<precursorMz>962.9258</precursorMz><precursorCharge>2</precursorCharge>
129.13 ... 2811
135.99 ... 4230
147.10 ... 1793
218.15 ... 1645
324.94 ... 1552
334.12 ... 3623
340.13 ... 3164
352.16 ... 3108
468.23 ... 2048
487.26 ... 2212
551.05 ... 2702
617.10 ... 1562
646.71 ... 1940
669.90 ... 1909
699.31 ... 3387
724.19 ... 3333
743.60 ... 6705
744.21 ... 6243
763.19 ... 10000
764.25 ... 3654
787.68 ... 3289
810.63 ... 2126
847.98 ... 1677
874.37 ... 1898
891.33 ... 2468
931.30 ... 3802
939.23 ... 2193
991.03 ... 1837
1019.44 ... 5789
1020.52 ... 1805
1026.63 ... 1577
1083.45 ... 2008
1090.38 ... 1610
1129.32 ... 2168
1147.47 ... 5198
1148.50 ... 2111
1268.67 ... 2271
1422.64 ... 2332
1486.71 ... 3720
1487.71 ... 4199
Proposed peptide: TSYSPGGQGAGAQPDM(+15.99)WAK
Confidence in the match: high
Formula: C82H121N23O29S; Calculated monoisotopic mass: 1923.8421 Da; Error: -2.6 ppm; Share of listed intensity explained: 59%; Backbone bonds with an ion: 10 of 18; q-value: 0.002; Protein's organism: Mus musculus; Measured neutral mass: 1923.837 Da; Stretches of unproven order: T1-Y3, P5-Q8, G11-A12, P14-D15, M16-W17
Ion assignments:
mz,ion
129.13,y1-H2O+
135.99,immonium Y
147.10,y1+
218.15,y2+
334.12,b3-H2O+
352.16,b3+
551.05,y4+
743.60,y15++
763.19,y6+
764.25,y6+ 13C
787.68,y16++
874.37,y7-NH3+
891.33,y7+
1019.44,y9+
1020.52,y9+ 13C
1090.38,y10+
1147.47,y11+
1148.50,y11+ 13C
1486.71,y15+
1487.71,y15+ 13C

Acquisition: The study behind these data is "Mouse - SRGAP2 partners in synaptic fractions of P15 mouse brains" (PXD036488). The sample material stems from Mus musculus. Conditions of this sample: strain: Swiss; material: brain synaptic membrane fraction; time: postnatal day 15; extract: co-immunoprecipitation, on-bead tryptic digest. Protein digestion was performed with trypsin. Acquired on Orbitrap Fusion with HCD. Fragment masses are of low resolution, good to about 0.5 m/z.